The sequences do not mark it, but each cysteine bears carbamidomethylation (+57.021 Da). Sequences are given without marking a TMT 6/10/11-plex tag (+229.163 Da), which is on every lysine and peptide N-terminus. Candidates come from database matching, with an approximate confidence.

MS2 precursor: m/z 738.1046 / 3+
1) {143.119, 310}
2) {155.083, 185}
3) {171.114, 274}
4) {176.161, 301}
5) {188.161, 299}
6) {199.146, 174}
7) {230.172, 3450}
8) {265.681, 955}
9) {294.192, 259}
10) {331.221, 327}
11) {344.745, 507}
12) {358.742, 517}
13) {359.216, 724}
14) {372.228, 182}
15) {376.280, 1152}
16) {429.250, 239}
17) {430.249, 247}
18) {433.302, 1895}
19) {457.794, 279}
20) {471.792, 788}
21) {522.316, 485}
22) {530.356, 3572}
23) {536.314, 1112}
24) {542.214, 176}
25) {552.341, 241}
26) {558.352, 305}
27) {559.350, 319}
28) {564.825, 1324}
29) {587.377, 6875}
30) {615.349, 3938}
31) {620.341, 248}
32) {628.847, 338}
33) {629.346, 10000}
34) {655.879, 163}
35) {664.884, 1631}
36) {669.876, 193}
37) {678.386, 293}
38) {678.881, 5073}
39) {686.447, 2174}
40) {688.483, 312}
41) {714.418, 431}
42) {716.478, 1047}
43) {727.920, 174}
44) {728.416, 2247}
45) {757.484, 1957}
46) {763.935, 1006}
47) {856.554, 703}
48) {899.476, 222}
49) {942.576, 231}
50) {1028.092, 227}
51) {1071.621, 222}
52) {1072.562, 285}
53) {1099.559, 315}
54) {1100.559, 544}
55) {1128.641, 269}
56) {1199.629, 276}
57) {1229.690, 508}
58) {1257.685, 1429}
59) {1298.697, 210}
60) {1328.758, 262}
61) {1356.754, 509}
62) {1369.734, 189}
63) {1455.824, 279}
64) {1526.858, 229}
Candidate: EKPQ[Deamidated]EGEVVAVGPGK
Assignment confidence: 0.98
Other candidates: none close
Modifications: deamidation on Q4; Elemental formula: C90[13C]12H169N20[15N]3O30; Calculated mass: 2211.2719 Da; Precursor mass error: +9.0 ppm; Explained intensity: 81%; Bonds covered: 13 of 14; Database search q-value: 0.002; From protein: Co-chaperonin GroES (groES, B8FNT6); Position in protein: 33-47; Protein's organism: Desulfitobacterium hafniense; Measured neutral mass: 2211.292 Da; Residues whose order the peaks leave open: P3-Q4
Fragment matches:
- 376.280: y1
- 433.302: y2
- 530.356: y3
- 265.681: y3++
- 587.377: y4
- 294.192: y4++
- 686.447: y5
- 757.484: y6
- 856.554: y7
- 359.216: b1
- 716.478: b2
- 358.742: b2++
- 942.576: b4
- 471.792: b4++
- 1071.621: b5
- 536.314: b5++
- 1128.641: b6
- 564.825: b6++
- 1257.685: b7
- 629.346: b7++
- 1356.754: b8
- 678.881: b8++
- 1455.824: b9
- 728.416: b9++
- 1526.858: b10
- 763.935: b10++
- 620.341: b7-H2O++
- 669.876: b8-H2O++
- 331.221: a1
- 688.483: a2
- 1229.690: a7
- 1328.758: a8
- 143.119: internal VA-CO
- 155.083: internal GP
- 171.114: internal VA
- 199.146: internal VV
- 542.214: internal PQ[Deamidated]EGE
- 230.172: tag ion

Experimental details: The sample comes from Desulfitobacterium hafniense DCB-2. Protein digestion was performed with trypsin. Mass spectrometer: Orbitrap Fusion Lumos. Fragmentation method: HCD.